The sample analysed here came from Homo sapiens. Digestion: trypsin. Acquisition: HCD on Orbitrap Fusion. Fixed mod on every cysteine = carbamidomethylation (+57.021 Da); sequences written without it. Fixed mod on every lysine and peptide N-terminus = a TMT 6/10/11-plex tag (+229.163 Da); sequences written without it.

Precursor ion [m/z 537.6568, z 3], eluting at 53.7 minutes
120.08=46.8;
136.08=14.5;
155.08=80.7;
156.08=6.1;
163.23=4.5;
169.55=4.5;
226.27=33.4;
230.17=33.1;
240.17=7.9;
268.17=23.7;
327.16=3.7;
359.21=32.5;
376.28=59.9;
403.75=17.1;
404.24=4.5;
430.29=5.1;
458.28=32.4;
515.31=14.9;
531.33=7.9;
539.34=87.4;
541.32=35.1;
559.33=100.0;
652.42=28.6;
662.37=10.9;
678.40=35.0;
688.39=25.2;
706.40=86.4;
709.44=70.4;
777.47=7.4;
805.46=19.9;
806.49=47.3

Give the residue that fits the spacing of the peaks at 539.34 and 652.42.
The spacing of 113.08 matches leucine or isoleucine (L/I), whose residue mass is 113.08.

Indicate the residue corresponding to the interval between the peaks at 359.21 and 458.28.
Observed difference: 99.07. Matching residue: valine (V). Residue mass: 99.07.

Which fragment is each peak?
| m/z | ion |
|---|---|
| 376.28 | y1 +K |
| 539.34 | y2 +Y |
| 652.42 | y3 +L |
| 709.44 | y4 +G |
| 806.49 | y5 +P |
| 403.75 | y5++ |
| 359.21 | b1 +E |
| 458.28 | b2 +V |
| 559.33 | b3 +T |
| 706.40 | b4 +F |
| 805.46 | b5 +V |
| 541.32 | b3-H2O |
| 688.39 | b4-H2O |
| 430.29 | a2 |
| 531.33 | a3 |
| 678.40 | a4 |
| 777.47 | a5 |
| 155.08 | internal PG |
| 268.17 | internal PGL |
| 120.08 | Imm-F |
| 136.08 | Imm-Y |
| 230.17 | tag ion |
| 156.08 | internal PG isotope |

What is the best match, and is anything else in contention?
  EVTFVPGLYK: secure, 99%

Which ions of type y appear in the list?
y1, y2, y3, y4 and y5.

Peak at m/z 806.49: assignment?
The peak at m/z 806.49 is assigned to y5, which represents the last 5 residues (PGLYK), charge 1+.

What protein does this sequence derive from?
DNA topoisomerase 2-alpha (TOP2A, P11388), residues 74 to 83; it is shared, with other genes numbering 1.